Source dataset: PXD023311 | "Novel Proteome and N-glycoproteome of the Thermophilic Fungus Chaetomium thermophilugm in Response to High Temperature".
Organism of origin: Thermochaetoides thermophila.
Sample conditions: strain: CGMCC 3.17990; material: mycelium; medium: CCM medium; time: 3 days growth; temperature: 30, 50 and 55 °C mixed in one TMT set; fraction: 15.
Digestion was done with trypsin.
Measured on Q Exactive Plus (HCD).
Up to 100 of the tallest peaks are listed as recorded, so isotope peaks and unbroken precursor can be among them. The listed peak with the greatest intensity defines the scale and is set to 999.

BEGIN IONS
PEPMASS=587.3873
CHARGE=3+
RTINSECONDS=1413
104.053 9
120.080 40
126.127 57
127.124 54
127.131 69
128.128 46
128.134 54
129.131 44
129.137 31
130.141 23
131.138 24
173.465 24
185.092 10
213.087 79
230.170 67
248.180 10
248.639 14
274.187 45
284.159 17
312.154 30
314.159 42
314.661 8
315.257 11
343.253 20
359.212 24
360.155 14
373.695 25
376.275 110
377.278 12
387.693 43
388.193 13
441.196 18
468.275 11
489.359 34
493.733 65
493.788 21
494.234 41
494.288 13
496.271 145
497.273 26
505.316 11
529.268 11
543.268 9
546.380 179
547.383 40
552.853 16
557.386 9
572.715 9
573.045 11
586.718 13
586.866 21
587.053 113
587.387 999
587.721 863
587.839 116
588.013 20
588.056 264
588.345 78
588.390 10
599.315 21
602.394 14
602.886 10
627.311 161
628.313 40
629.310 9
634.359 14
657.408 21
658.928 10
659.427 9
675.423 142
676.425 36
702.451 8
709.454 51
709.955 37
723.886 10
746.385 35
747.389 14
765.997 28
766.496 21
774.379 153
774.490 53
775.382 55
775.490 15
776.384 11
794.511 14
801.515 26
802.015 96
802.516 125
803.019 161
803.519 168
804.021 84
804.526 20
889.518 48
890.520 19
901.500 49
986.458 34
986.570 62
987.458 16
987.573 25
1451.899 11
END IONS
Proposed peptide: [TMT6plex]-ITIVLK[TMT6plex]EEK[TMT6plex]
Reliability: 0.90
Monoisotopic mass: 1759.1428 Da | Matched intensity: 47% | Cleavages seen: 7 of 8 | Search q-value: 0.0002 | Organism: Chaetomium thermophilum | Order not fixed by the main ion series: L5-K6
Peak assignments: 376.275 y1; 505.316 y2; 634.359 y3; 552.853 y5++; 602.394 y6++; 658.928 y7++; 709.454 y8++; 343.253 b1; 557.386 b3; 315.257 a1; 587.387 precursor+++; 230.170 intact tag; 126.127 tag reporter; 127.124 tag reporter; 127.131 tag reporter; 128.128 tag reporter; 128.134 tag reporter; 129.131 tag reporter; 129.137 tag reporter; 130.141 tag reporter; 131.138 tag reporter; 377.278 y1 isotope; 587.721 precursor+++ isotope; 588.056 precursor+++ 2nd isotope; 588.390 precursor+++ 3rd isotope; 659.427 y7++ isotope; 709.955 y8++ isotope